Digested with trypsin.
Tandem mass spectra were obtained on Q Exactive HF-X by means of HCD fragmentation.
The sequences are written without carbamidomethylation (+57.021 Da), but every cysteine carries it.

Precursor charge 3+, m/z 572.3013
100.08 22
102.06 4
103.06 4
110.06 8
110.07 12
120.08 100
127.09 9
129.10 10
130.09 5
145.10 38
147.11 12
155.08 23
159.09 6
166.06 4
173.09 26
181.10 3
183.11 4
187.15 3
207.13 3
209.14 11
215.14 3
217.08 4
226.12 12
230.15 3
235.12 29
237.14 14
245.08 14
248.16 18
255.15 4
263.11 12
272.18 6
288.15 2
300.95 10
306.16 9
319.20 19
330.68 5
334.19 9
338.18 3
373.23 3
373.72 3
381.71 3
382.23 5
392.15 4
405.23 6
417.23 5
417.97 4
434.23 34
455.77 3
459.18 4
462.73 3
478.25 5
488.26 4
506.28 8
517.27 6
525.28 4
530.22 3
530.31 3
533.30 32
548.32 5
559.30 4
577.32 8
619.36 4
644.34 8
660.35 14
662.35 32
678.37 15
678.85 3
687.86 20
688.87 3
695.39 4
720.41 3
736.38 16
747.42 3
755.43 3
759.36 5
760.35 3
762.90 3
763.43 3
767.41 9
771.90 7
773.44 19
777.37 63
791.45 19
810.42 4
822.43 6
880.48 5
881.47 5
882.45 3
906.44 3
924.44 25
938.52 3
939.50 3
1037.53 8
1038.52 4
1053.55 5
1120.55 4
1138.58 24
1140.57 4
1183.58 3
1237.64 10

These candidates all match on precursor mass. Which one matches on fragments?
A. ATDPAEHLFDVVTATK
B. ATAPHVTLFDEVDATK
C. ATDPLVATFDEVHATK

Option B: ATAPHVTLFDEVDATK. For the b and y ions, the match counts are 7 for A, 23 for B and 6 for C.

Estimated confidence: 99%
Ion assignments: 147.11 y1; 248.16 y2; 319.20 y3; 434.23 y4; 533.30 y5; 662.35 y6; 777.37 y7; 924.44 y8; 462.73 y8++; 1037.53 y9; 1138.58 y10; 1237.64 y11; 687.86 y12++; 736.38 y13++; 771.90 y14++; 822.43 y15++; 173.09 b2; 478.25 b5; 577.32 b6; 678.37 b7; 791.45 b8; 938.52 b9; 1053.55 b10; 129.10 y1-H2O; 130.09 y1-NH3; 230.15 y2-H2O; 644.34 y6-H2O; 759.36 y7-H2O; 760.35 y7-NH3; 906.44 y8-H2O; 678.85 y12-H2O++; 762.90 y14-H2O++; 155.08 b2-H2O; 226.12 b3-H2O; 559.30 b6-H2O; 660.35 b7-H2O; 330.68 b7-H2O++; 773.44 b8-H2O; 145.10 a2; 187.15 internal-TL-CO; 207.13 internal-PH-CO; 209.14 internal-HV-CO; 215.14 internal-TL; 217.08 internal-DE-CO; 235.12 internal-PH; 237.14 internal-HV; 245.08 internal-DE; 263.11 internal-FD; 306.16 internal-APH; 334.19 internal-PHV; 392.15 internal-FDE; 405.23 internal-APHV; 459.18 internal-DEVD; 548.32 internal-PHVTL; 695.39 internal-PHVTLF; 102.06 imm(E); 110.07 imm(H); 120.08 imm(F)